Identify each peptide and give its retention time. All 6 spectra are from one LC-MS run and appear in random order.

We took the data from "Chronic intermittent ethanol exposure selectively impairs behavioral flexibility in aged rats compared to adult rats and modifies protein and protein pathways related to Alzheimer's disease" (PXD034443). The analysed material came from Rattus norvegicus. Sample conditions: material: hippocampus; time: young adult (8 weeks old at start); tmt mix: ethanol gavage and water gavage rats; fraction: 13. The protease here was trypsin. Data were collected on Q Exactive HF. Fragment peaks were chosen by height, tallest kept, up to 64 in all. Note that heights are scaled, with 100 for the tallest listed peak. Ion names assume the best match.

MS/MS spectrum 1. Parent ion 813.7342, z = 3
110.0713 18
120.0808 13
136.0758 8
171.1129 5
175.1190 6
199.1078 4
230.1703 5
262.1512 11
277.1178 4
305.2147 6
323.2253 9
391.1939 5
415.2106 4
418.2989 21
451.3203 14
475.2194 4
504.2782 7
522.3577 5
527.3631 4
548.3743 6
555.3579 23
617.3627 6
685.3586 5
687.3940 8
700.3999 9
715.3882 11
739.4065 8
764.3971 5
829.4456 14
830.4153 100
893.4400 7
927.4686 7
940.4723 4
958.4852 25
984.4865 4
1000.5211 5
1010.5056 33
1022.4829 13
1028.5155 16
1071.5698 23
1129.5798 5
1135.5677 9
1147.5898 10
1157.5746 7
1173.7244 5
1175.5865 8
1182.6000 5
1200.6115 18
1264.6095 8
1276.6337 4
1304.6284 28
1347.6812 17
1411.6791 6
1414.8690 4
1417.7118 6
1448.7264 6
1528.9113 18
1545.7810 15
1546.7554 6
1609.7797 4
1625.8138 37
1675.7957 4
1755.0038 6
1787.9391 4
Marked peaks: y1 at 175.1190 | y2 at 262.1512 | y3 at 391.1939 | y4 at 504.2782 | y5 at 617.3627 | y6 at 764.3971 | y7 at 893.4400 | y8 at 1022.4829 | y9 at 1135.5677 | y10 at 1264.6095 | y11 at 1411.6791 | y13 at 1609.7797 | b1 at 418.2989 | b2 at 555.3579 | b3 at 715.3882 | b4 at 830.4153 | b5 at 927.4686 | b6 at 1028.5155 | b7 at 1175.5865 | b8 at 1304.6284 | b9 at 1417.7118 | b10 at 1546.7554 | b11 at 1675.7957 | y6-CH4SO at 700.3999 | y7-CH4SO at 829.4456 | y8-CH4SO at 958.4852 | y9-CH4SO at 1071.5698 | y10-CH4SO at 1200.6115 | y11-CH4SO at 1347.6812 | y12-CH4SO at 1448.7264 | y13-CH4SO at 1545.7810 | b6-H2O at 1010.5056 | b7-H2O at 1157.5746 | a2 at 527.3631 | a3 at 687.3940 | a6 at 1000.5211 | a7 at 1147.5898 | a8 at 1276.6337 | internal PT-CO at 171.1129 | internal PT at 199.1078 | internal FE at 277.1178 | internal PTFE at 475.2194 | imm H at 110.0713 | imm F at 120.0808 | cleaved tag at 305.2147
Top candidate: (tmtpro)-LHC(cam)DPTFELEEM(ox)ILESR
Reliability: 99%
tR = 82.2 min

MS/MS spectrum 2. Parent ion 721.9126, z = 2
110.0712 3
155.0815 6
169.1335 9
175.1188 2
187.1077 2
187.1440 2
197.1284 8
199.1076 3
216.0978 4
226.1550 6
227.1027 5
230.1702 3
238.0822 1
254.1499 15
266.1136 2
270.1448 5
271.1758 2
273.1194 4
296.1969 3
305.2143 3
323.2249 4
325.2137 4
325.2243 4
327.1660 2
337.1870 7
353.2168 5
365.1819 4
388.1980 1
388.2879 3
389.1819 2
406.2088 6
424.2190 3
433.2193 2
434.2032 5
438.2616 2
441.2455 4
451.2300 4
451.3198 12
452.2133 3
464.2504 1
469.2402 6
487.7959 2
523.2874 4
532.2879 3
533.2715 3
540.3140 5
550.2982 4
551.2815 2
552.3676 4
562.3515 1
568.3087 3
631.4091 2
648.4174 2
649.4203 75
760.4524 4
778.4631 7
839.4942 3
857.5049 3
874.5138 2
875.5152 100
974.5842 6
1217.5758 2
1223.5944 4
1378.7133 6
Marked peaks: y1 at 451.3198 | y2 at 552.3676 | y3 at 649.4203 | y4 at 778.4631 | y5 at 875.5152 | y5^2 at 438.2616 | y6 at 974.5842 | y6^2 at 487.7959 | b2 at 216.0978 | b3 at 273.1194 | b5 at 469.2402 | b6 at 568.3087 | y3-H2O at 631.4091 | y4-H2O at 760.4524 | y5-H2O at 857.5049 | b5-H2O at 451.2300 | b5-NH3 at 452.2133 | b6-H2O at 550.2982 | b6-NH3 at 551.2815 | a5 at 441.2455 | a6 at 540.3140 | internal GP at 155.0815 | internal PV-CO at 169.1335 | internal PV at 197.1284 | internal PT at 199.1076 | internal PE at 227.1027 | internal GPV at 254.1499 | internal PVV at 296.1969 | internal GPVV at 353.2168 | cleaved tag at 305.2143
Top candidate: SQGPVVPEPTK(tmtpro)
Reliability: 99%
tR = 41.8 min

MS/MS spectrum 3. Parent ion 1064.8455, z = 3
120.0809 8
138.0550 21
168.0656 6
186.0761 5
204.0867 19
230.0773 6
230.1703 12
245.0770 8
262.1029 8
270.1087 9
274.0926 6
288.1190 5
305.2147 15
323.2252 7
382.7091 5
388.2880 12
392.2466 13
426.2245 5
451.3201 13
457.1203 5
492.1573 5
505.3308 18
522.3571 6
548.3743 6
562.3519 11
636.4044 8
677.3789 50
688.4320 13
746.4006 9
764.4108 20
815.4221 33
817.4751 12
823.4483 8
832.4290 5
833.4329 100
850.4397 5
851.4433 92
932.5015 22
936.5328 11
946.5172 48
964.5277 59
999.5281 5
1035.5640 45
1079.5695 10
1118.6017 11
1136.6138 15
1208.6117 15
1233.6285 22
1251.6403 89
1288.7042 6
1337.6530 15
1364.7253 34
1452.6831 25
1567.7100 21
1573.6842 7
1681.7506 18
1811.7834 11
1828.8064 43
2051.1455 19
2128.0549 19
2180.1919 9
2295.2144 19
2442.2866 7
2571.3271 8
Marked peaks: y2 at 262.1029 | y4 at 492.1573 | y10 at 1573.6842 | y13 at 1828.8064 | b1 at 392.2466 | b2 at 505.3308 | b3 at 562.3519 | b4 at 677.3789 | b5 at 764.4108 | b6 at 851.4433 | b7 at 964.5277 | b8 at 1035.5640 | b9 at 1136.6138 | b10 at 1251.6403 | b11 at 1364.7253 | y2-NH3 at 245.0770 | y13-NH3 at 1811.7834 | b5-H2O at 746.4006 | b6-H2O at 833.4329 | b7-H2O at 946.5172 | b9-H2O at 1118.6017 | b10-H2O at 1233.6285 | a6 at 823.4483 | a7 at 936.5328 | internal N(deam)N at 230.0773 | internal ATD-H2O at 270.1087 | internal ATD at 288.1190 | internal PSAK(tmtpro) at 688.4320 | internal PSAK(tmtpro)E at 817.4751 | internal PSAK(tmtpro)ED at 932.5015 | imm F at 120.0809 | cleaved tag at 305.2147
Top candidate: (tmtpro)-SLGDSSLATDLPSAK(tmtpro)EDFEEDN(deam)NE
Reliability: 85%
Other possibilities: (tmtpro)-SLGDSSLATDLPSAK(tmtpro)EDFEEDNN(deam)E [10%]
tR = 82.5 min

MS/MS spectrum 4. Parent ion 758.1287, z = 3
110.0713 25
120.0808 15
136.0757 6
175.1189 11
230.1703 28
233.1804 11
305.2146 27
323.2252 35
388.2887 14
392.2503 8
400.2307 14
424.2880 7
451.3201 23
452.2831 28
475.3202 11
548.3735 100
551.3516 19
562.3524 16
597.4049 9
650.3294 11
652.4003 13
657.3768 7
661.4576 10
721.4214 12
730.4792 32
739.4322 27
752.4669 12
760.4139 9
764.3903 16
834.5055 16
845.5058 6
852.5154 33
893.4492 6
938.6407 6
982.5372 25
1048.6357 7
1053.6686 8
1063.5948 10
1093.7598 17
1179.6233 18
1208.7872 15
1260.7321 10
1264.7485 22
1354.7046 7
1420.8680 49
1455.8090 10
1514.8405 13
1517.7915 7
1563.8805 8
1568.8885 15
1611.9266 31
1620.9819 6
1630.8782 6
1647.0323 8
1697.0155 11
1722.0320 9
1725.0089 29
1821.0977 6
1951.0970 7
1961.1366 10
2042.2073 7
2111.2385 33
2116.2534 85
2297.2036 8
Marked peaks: y1 at 451.3201 | y2 at 548.3735 | y3 at 661.4576 | y4 at 1093.7598 | y5 at 1208.7872 | y7 at 1420.8680 | y9 at 1620.9819 | y10 at 1722.0320 | y11 at 1821.0977 | b1 at 452.2831 | b2 at 551.3516 | b3 at 652.4003 | b4 at 739.4322 | b5 at 852.5154 | b8 at 1179.6233 | b9 at 1611.9266 | b10 at 1725.0089 | b4-H2O at 721.4214 | b5-H2O at 834.5055 | a1 at 424.2880 | a10 at 1697.0155 | internal PDDK(tmtpro) at 760.4139 | imm F at 120.0808 | cleaved tag at 305.2146
Top candidate: (tmtpro)-FVTSLPDDK(tmtpro)IPK(tmtpro)
Reliability: 99%
tR = 71.3 min

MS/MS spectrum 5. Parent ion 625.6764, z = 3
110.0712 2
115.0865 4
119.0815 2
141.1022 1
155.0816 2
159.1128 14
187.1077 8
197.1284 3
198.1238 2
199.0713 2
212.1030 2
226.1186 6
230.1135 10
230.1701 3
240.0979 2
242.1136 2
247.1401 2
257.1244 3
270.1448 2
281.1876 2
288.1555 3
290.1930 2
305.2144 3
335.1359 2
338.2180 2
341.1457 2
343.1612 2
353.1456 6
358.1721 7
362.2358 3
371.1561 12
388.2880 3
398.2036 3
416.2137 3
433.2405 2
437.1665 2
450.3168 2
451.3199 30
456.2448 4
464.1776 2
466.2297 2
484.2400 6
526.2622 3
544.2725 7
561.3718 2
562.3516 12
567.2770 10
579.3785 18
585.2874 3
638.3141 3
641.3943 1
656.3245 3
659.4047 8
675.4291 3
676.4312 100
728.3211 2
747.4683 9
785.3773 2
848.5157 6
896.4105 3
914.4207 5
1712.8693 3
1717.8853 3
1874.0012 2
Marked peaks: y1 at 451.3199 | y2 at 579.3785 | y2^2 at 290.1930 | y3 at 676.4312 | y4 at 747.4683 | y5 at 848.5157 | b2 at 187.1077 | b3 at 288.1555 | b4 at 416.2137 | b5 at 544.2725 | b8 at 785.3773 | b9 at 914.4207 | y2-H2O at 561.3718 | y2-NH3 at 562.3516 | y3-NH3 at 659.4047 | b3-H2O at 270.1448 | b4-H2O at 398.2036 | b5-H2O at 526.2622 | b9-H2O at 896.4105 | a2 at 159.1128 | internal PG at 155.0816 | internal QP-CO at 198.1238 | internal TQ-H2O at 212.1030 | internal QP at 226.1186 | internal TQ at 230.1135 | internal PGS at 242.1136 | internal QQ at 257.1244 | internal TQQ at 358.1721 | internal PGSE at 371.1561 | internal PGSEI at 484.2400 | internal PGSEIT at 585.2874 | cleaved tag at 305.2144
Top candidate: SVTQQPGSEITAPQK(tmtpro)
Reliability: 99%
tR = 40.8 min

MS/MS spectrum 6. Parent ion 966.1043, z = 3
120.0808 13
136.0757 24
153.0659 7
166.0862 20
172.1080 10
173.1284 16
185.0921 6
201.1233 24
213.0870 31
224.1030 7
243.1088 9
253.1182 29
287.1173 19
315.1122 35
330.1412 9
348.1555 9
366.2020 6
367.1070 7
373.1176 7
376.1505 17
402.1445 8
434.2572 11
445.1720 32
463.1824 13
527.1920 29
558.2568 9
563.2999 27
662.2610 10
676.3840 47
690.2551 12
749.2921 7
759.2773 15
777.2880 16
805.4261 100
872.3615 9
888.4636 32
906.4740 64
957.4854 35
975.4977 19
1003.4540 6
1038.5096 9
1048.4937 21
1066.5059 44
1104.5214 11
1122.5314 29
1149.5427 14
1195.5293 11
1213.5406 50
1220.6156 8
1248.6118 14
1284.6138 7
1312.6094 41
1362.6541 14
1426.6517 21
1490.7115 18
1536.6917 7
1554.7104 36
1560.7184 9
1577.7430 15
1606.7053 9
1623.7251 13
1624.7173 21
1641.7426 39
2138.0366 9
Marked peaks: y1 at 166.0862 | y2 at 253.1182 | y3 at 366.2020 | b1 at 434.2572 | b2 at 563.2999 | b3 at 676.3840 | b4 at 805.4261 | b5 at 906.4740 | b6 at 1066.5059 | b7 at 1213.5406 | b8 at 1312.6094 | b9 at 1426.6517 | b10 at 1554.7104 | b11 at 1641.7426 | b5-H2O at 888.4636 | b6-H2O at 1048.4937 | b7-CH4SO at 1149.5427 | b7-H2O at 1195.5293 | b8-CH4SO at 1248.6118 | b9-CH4SO at 1362.6541 | b10-CH4SO at 1490.7115 | b10-H2O at 1536.6917 | b11-CH4SO at 1577.7430 | b11-H2O at 1623.7251 | b11-NH3 at 1624.7173 | a6 at 1038.5096 | a8 at 1284.6138 | internal SI-CO at 173.1284 | internal SP at 185.0921 | internal SI at 201.1233 | internal PD at 213.0870 | internal NQ at 243.1088 | internal PGC(cam) at 315.1122 | internal NQS at 330.1412 | internal C(cam)PD at 373.1176 | internal PDY at 376.1505 | internal SPGC(cam) at 402.1445 | internal PDYS at 463.1824 | internal PGC(cam)PD at 527.1920 | internal PGC(cam)PDY at 690.2551 | imm F at 120.0808 | imm Y at 136.0757
Top candidate: (tmtpro)-EELETC(cam)M(ox)VNQSPGC(cam)PDYSILSF
Reliability: 99%
tR = 99.7 min